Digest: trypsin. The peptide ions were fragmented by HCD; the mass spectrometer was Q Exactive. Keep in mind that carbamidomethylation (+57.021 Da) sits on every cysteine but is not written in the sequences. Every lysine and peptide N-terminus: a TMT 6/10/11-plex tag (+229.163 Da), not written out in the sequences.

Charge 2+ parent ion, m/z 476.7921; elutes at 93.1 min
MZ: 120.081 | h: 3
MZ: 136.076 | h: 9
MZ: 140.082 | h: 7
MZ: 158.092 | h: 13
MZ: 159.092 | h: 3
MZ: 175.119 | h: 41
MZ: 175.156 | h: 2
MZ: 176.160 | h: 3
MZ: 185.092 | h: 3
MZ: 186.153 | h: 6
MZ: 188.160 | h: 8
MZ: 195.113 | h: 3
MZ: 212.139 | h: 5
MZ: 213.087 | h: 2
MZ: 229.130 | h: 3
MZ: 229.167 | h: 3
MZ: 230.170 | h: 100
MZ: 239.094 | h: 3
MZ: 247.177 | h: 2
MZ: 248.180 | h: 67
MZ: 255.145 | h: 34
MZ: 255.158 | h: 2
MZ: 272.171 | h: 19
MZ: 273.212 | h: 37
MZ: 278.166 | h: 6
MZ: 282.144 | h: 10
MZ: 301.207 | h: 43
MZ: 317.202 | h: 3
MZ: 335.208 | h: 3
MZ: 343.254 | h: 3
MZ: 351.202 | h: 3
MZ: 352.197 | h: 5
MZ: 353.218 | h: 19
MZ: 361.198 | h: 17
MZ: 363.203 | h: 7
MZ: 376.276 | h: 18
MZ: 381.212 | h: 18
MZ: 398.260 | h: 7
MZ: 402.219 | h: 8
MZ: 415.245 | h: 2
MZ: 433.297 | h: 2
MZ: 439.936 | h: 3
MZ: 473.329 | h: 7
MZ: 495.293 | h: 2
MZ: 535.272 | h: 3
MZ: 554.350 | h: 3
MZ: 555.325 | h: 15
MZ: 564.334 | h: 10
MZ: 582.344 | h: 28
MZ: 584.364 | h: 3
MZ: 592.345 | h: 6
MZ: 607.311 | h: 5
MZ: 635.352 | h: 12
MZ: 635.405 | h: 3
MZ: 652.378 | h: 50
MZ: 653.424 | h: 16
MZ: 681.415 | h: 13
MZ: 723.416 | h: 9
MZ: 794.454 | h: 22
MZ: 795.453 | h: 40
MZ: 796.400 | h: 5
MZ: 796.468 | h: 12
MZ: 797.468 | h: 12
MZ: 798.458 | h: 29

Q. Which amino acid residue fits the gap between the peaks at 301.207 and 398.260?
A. The residue mass of proline (P) is 97.053, which matches the gap of 97.053.

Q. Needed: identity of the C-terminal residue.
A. Arginine, symbol R.

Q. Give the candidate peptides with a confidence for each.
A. APPSVPR 95%

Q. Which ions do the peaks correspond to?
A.
- y1, 175.12
- y2, 272.17
- y5, 555.33
- y5²⁺, 278.17
- y6, 652.38
- b1, 301.21
- b2, 398.26
- b4, 582.34
- b5, 681.42
- y1-NH3, 158.09
- y2-NH3, 255.15
- y6-NH3, 635.35
- b4-H2O, 564.33
- a1, 273.21
- a4, 554.35
- internal PPS, 282.14
- internal PPSV, 381.21
- whole tag, 230.17